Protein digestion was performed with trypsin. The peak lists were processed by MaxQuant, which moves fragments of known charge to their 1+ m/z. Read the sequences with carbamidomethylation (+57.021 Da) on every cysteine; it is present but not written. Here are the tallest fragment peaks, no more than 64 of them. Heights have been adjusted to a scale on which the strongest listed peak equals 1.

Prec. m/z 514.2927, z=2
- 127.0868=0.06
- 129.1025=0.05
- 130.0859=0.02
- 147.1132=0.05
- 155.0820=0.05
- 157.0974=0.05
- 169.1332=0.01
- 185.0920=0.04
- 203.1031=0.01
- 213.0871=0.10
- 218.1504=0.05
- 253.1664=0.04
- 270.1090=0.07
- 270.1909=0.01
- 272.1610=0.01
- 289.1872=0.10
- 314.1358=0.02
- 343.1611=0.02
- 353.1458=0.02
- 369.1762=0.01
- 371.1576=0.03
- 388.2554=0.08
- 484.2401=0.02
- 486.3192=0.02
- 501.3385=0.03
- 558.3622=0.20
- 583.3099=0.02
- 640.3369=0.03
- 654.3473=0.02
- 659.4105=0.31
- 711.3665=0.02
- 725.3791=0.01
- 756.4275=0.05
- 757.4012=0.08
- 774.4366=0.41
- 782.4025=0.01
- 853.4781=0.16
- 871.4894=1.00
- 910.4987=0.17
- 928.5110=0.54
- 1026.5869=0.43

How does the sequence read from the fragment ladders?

A neutral mass of 1026.571 Da follows from the precursor at m/z 514.2927 with charge 2+.

y ions, from the C-terminus, starting at water plus a proton (19.018):
y1 147.1132: +128.0954 = K
y2 218.1504: +71.0372 = A
y3 289.1872: +71.0368 = A
y4 388.2554: +99.0682 = V
y5 501.3385: +113.0831 = L/I
y6 558.3622: +57.0237 = G
y7 659.4105: +101.0483 = T
y8 774.4366: +115.0261 = D
y9 871.4894: +97.0528 = P
y10 928.5110: +57.0216 = G
What is left from the last y ion to MH+: 99.07 = V

b ions: N-terminus first, starting mass one proton (1.007):
b? 157.0974: +156.0901 = a gap (could be R, or G + V, in either order)
b? 369.1762: +212.0788 = a gap (could be D + P, in either order)
b? 640.3369: +271.1607 = a gap of unknown composition

Peptide match VGPDTGIVAAK; calc. mass 1026.571 Da. Telling L from I takes more than these masses.

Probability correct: 0.99
Peak assignments: 147.1132 = y1 | 218.1504 = y2 | 289.1872 = y3 | 388.2554 = y4 | 501.3385 = y5 | 558.3622 = y6 | 659.4105 = y7 | 774.4366 = y8 | 871.4894 = y9 | 928.5110 = y10 | 157.0974 = b2 | 369.1762 = b4 | 640.3369 = b7 | 130.0859 = y1-NH3 | 272.1610 = y3-NH3 | 756.4275 = y8-H2O | 853.4781 = y9-H2O | 910.4987 = y10-H2O | 129.1025 = a2 | 127.0868 = internal GP-CO | 155.0820 = internal GP | 185.0920 = internal PD-CO | 213.0871 = internal PD | 270.1090 = internal GPD | 314.1358 = internal PDT | 371.1576 = internal GPDT | 484.2401 = internal PDTGI | 583.3099 = internal PDTGIV